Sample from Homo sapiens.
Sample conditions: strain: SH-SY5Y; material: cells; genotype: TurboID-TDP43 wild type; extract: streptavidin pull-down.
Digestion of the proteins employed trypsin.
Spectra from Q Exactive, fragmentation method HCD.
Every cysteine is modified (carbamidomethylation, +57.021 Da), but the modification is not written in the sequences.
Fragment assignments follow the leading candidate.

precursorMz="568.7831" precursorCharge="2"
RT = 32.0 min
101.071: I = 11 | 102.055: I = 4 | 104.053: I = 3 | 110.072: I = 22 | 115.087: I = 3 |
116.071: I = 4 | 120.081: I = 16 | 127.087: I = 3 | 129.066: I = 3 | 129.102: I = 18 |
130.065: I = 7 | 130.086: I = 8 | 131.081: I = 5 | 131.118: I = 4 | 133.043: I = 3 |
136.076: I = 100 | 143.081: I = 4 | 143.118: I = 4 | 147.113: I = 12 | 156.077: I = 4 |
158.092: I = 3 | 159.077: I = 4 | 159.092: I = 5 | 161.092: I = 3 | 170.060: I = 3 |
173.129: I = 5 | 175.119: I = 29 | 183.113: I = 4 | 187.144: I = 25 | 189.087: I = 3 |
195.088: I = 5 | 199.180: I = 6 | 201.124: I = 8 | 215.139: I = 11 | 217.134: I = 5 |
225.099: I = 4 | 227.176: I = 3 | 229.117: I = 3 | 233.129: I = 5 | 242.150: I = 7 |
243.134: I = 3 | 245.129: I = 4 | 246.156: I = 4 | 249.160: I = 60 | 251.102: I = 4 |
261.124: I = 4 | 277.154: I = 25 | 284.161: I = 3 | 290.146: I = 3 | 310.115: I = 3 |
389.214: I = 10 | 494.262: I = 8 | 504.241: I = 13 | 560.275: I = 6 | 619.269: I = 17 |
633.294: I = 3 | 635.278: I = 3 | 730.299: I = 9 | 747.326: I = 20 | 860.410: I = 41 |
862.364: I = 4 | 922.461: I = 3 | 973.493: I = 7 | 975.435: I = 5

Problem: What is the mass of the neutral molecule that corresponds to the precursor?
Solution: The calculation (m/z − 1.00728) × 2 returns 1135.552 Da.

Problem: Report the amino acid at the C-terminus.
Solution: Arginine, R.

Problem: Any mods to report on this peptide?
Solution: The answer is no.

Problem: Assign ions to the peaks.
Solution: 175.119 is y1+ +R; 290.146 is y2+ +D; 389.214 is y3+ +V; 504.241 is y4+ +D; 619.269 is y5+ +D; 747.326 is y6+ +Q; 860.410 is y7+ +L; 973.493 is y8+ +L; 277.154 is b2+ +YL; 158.092 is y1-NH3+; 730.299 is y6-NH3+; 249.160 is a2+; 560.275 is parent-NH3++; 199.180 is internal LL-CO; 227.176 is internal LL; 242.150 is internal LQ; 101.071 is imm Q; 136.076 is imm Y

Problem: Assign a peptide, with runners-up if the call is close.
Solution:
1. YLLQDDVDR (confidence 99%)

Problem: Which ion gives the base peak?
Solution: m/z 136.076 = imm Y; the immonium ion of tyrosine.